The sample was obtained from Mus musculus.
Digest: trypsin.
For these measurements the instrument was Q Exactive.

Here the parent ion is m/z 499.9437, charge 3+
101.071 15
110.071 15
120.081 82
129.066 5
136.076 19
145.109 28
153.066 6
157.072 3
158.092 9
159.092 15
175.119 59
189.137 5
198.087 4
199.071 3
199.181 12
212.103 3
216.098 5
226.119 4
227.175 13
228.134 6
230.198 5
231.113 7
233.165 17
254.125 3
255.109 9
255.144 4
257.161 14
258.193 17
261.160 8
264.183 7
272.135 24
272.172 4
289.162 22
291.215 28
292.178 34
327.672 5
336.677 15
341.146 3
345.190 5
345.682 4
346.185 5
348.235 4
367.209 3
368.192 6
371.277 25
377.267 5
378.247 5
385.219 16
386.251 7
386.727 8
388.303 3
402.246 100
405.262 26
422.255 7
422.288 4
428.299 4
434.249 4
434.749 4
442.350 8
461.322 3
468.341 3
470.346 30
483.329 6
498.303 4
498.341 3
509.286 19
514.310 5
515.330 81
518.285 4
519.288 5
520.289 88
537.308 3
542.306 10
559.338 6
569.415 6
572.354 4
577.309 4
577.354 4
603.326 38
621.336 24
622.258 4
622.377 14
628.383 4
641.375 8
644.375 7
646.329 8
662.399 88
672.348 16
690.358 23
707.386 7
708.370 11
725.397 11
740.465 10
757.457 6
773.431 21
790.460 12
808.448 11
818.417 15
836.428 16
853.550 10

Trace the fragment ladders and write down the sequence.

Taking the precursor at m/z 499.9437 with its charge of 3+, we get a neutral mass of 1496.809 Da.

In the y series, reading runs from the C-terminus and begins at water plus a proton (19.018):
y1 175.119: +156.101 = R
y2 289.162: +114.043 = N
y3 402.246: +113.084 = L/I
y4 515.330: +113.084 = L/I
y5 662.399: +147.069 = F
y6 790.460: +128.061 = Q
From the last y ion to the intact peptide (MH+): 707.36 = an open gap

b ions read from the N-terminal end; the starting point is a proton (1.007):
b1 292.178: +291.171 = F with the terminal +144.10
b2 405.262: +113.084 = L/I
b3 520.289: +115.027 = D
b4 621.336: +101.047 = T
b5 708.370: +87.034 = S
b6 836.428: +128.058 = Q

The match is the peptide (itraq4)-FIDTSQFILNR. Its calculated mass is 1496.811 Da. The masses do not tell L from I, so that choice is not read from the ladders.

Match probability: 0.99
Fragment matches:
101.071 imm(Q)
120.081 imm(F)
145.109 cleaved tag
158.092 y1-NH3
175.119 y1
198.087 SQ-H2O internal
199.181 IL-CO internal
216.098 SQ internal
227.175 IL internal
228.134 LN internal
233.165 FI-CO internal
261.160 FI internal
264.183 a1
272.135 y2-NH3
289.162 y2
292.178 b1
377.267 a2
385.219 y3-NH3
402.246 y3
405.262 b2
498.303 y4-NH3
515.330 y4
520.289 b3
603.326 b4-H2O
621.336 b4
662.399 y5
690.358 b5-H2O
708.370 b5
773.431 y6-NH3
790.460 y6
818.417 b6-H2O
836.428 b6